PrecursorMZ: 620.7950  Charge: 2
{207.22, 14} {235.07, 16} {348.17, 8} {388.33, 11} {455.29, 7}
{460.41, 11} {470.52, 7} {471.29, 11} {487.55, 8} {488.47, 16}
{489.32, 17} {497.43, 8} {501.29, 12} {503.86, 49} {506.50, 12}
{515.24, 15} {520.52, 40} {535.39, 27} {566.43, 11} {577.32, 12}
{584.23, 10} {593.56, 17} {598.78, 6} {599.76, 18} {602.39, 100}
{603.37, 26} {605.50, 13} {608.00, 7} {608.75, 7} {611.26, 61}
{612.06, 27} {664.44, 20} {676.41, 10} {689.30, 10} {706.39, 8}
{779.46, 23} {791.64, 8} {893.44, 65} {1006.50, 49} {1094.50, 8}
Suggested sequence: SFINDEPAGYK 99%
Chemical formula: C56H81N13O19
Theoretical neutral mass: 1239.5772 Da
Matched intensity: 38%
Bonds covered: 6 of 10
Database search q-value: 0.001
Residues whose order the peaks leave open: S1-F2, P7-Y10
Labelled peaks:
893.44 → y8
1006.50 → y9
503.86 → y9(2+)
535.39 → y5
779.46 → y7
664.44 → y6
235.07 → b2
207.22 → a2
577.32 → b5
689.30 → b6-NH3
706.39 → b6
1094.50 → b10
348.17 → b3

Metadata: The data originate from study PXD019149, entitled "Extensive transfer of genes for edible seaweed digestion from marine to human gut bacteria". In terms of species, the sample is from Bacteroides thetaiotaomicron. The digest was prepared with trypsin. What were the spectra measured on? LTQ Orbitrap Classic. Fragments were measured at unit resolution, so match them within 0.5 m/z.